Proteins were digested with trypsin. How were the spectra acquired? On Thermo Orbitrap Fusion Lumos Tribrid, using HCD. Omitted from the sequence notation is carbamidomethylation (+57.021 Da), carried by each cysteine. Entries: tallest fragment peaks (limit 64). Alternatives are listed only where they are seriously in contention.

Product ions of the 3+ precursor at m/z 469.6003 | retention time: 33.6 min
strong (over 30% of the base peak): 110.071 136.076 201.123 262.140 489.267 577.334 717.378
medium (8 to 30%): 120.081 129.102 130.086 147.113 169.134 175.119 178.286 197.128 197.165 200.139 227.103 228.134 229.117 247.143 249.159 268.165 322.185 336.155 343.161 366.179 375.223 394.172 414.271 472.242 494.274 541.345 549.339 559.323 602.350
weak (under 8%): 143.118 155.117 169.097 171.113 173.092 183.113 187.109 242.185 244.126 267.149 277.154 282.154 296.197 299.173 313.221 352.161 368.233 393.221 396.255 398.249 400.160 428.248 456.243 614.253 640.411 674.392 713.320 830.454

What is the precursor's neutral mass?
Taking the proton mass 1.00728 off the m/z and then multiplying by 3 gives 1405.779 Da.

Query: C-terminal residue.
K = lysine.

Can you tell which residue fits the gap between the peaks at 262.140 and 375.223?
Observed 113.083, residue mass 113.084, matched to leucine or isoleucine (L/I).

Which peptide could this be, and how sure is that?
KLTAYLDLNLDK (confidence 98%)

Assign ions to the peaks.
mz,ion
129.102,y1-18
130.086,y1-17
136.076,immonium Y
147.113,y1
173.092,internal-TA
200.139,internal-LN-28
201.123,internal-LD-28
228.134,internal-LN
229.117,internal-LD
242.185,b2
244.126,y2-18
249.159,internal-YL-28
262.140,y2
277.154,internal-YL
336.155,internal-TAY
343.161,internal-DLN
375.223,y3
414.271,b4
456.243,internal-LDLN
472.242,y4-17
489.267,y4
549.339,a5
559.323,b5-18
577.334,b5
602.350,y5
717.378,y6
830.454,y7

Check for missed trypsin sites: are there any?
The sequence shows 1: after K1.

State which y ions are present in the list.
y1, y2, y3, y4, y5, y6 and y7.

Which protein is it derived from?
Integral membrane protein 2B (ITM2B, Q9Y287), residues 152 to 163.